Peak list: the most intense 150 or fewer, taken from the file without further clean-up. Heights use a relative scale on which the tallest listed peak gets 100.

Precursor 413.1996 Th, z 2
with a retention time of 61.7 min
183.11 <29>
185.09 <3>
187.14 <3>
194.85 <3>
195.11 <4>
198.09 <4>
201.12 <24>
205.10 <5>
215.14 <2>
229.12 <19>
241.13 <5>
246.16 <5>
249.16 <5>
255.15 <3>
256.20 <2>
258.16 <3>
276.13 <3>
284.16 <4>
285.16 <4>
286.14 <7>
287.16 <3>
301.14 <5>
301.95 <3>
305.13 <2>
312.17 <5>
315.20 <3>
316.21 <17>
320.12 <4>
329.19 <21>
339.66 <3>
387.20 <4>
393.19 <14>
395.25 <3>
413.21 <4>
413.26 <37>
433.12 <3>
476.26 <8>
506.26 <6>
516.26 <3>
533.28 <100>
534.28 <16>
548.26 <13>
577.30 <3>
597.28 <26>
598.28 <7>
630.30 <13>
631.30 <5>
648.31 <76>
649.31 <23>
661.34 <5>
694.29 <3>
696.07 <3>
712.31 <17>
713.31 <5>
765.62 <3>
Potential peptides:
1. LDGFAM(ox)R	99%
Monoisotopic mass: 824.3851 Da | Precursor mass error: -0.5 ppm | Explained intensity: 63% | Bond coverage: 4 of 6 | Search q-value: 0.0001 | Protein: Glyceraldehyde-3-phosphate dehydrogenase (gapA, Q8KCE2) | Observed mass: 824.385 Da
Fragment matches:
- y5-CH4SO, 533.28
- y6-CH4SO, 648.31
- y5, 597.28
- a2, 201.12
- y6-CH4SO 13C, 649.31
- y3-CH4SO, 329.19
- b2, 229.12
- y6, 712.31
- y5-CH4SO 13C, 534.28
- y3, 393.19
- y4-CH4SO, 476.26
- y5 13C, 598.28
- b3, 286.14
- y6 13C, 713.31
- int(DGF), 320.12
- y6-H2O, 694.29
- int(GFA), 276.13
- y2-CH4SO, 258.16
- y2-NH3, 305.13

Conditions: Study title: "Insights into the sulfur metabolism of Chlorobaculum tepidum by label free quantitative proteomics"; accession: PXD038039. Sample organism: Chlorobaculum tepidum TLS. Experimental condition: material: whole cell lysate; time: 40 hours post incubation. Peptides were generated by digestion with trypsin. Fragmentation type: HCD.